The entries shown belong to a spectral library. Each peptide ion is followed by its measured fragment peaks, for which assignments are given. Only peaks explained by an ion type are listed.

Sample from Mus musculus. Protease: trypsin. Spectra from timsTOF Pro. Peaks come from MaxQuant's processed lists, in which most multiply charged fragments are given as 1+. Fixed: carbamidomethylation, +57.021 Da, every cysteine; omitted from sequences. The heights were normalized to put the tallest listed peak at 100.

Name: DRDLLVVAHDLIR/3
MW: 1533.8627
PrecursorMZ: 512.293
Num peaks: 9
500.245 25 b4
516.312 67 y4
613.328 85 b5
653.371 53 y5
684.399 46 a6
712.397 100 b6
724.410 66 y6
811.465 22 b7
882.508 17 b8
Confidence: 0.99

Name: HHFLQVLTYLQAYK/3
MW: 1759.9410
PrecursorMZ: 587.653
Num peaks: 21
275.123 15 b2
285.133 7 internal-HF
404.182 7 b3-18
488.772 6 b8^2
492.247 9 y4-17
509.272 23 y4
526.278 4 internal-HFLQ
535.277 38 b4
622.357 34 y5
635.340 10 a5
663.334 100 b5
734.410 6 a6
735.411 12 y12-17^2
745.381 5 b6-17
762.402 42 b6
785.418 40 y6
875.491 6 b7
886.465 72 y7
958.524 8 b8-18
999.550 21 y8
1121.583 10 b9-18
Confidence: 0.99

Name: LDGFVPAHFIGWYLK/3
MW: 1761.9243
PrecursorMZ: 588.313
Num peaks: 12
229.119 9 b2
260.196 6 y2
286.142 5 b3
320.122 9 internal-DGF
926.501 5 y7
1063.570 18 y8
1231.657 100 y10
1330.728 39 y11
1477.806 5 y12
1534.818 35 y13
1631.826 8 y14-18
1649.843 40 y14
Confidence: 0.99

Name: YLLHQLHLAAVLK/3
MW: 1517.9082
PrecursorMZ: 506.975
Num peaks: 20
249.160 19 a2
260.195 19 y2
277.154 23 b2
379.208 35 internal-LHQ
492.290 38 internal-LLHQ
501.340 47 y5
516.264 20 internal-HQLH
614.422 40 y6
655.353 23 b5
751.479 45 y7
768.443 32 b6
877.504 43 a7
905.497 100 b7
992.622 20 y9
1018.582 28 b8
1089.616 38 b9
1129.683 82 y10
1160.652 79 b10
1242.766 53 y11
1355.849 22 y12
Confidence: 0.99

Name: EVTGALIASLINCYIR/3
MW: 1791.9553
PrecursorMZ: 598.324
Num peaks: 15
369.176 17 b4-18
440.214 10 b5-18
458.219 16 b5
543.312 6 a6
571.309 30 b6
611.298 25 y4
666.380 6 b7-18
684.393 18 b7
708.312 8 y5-17
725.337 100 y5
821.396 6 y6-17
838.422 58 y6
951.503 12 y7
1038.534 26 y8
1109.572 20 y9
Confidence: 0.99